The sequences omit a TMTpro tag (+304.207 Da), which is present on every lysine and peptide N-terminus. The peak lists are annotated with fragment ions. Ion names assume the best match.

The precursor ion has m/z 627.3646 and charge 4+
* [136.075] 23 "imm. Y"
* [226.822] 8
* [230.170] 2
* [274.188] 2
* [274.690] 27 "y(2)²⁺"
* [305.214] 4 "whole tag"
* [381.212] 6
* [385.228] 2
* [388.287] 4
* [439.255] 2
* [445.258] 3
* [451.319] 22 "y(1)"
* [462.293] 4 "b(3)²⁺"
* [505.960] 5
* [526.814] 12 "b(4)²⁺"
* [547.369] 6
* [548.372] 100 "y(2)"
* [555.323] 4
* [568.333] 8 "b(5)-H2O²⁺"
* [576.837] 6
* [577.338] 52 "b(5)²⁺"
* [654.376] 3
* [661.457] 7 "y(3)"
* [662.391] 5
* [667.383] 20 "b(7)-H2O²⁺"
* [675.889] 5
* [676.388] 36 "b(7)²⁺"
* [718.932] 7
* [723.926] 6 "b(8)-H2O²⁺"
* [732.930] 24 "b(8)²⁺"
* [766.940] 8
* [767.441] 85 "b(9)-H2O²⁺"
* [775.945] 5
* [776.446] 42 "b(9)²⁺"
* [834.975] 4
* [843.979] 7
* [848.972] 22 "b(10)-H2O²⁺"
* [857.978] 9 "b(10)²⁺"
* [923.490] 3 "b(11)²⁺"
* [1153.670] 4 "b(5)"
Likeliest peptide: KGEETPTLSYMLPK [99%]
Modified residues: only the fixed ones
Elemental formula: C95[13C]21H191N19[15N]6O32S
Mass error: -1.6 ppm
Intensity explained: 85%
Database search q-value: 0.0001
Order not shown by the fragments: K1-E3, P6-T7

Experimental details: Peptides were generated by digestion with trypsin. The mass spectrometer was Orbitrap Fusion Lumos.